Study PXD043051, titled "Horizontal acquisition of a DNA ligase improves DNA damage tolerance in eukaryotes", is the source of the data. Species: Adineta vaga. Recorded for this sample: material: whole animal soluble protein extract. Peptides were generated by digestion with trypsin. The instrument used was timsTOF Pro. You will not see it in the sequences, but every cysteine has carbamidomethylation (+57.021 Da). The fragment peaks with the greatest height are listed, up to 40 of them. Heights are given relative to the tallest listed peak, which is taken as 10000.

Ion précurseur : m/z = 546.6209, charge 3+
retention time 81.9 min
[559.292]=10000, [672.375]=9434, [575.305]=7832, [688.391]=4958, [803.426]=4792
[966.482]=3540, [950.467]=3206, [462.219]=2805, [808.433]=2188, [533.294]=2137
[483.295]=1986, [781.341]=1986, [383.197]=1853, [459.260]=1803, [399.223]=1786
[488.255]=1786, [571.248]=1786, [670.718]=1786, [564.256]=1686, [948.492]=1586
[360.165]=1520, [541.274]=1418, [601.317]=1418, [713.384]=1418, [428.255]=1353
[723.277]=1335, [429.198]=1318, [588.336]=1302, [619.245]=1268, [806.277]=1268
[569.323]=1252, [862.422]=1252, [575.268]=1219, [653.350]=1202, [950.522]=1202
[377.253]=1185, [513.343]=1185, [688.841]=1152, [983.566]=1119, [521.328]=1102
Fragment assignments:
399.223  internal-DLLG
429.198  internal-LGEE
462.219  y4
488.255  b4
541.274  b5-H2O
559.292  b5
575.305  y5
672.375  b6
688.391  y6
803.426  y7
950.467  b8
966.482  y8
Sequence: KIMDAIYDLLGEEK
ID confidence: high
Theoretical neutral mass: 1636.8382 Da
Bonds covered: 7 of 13
Measured neutral mass: 1636.841 Da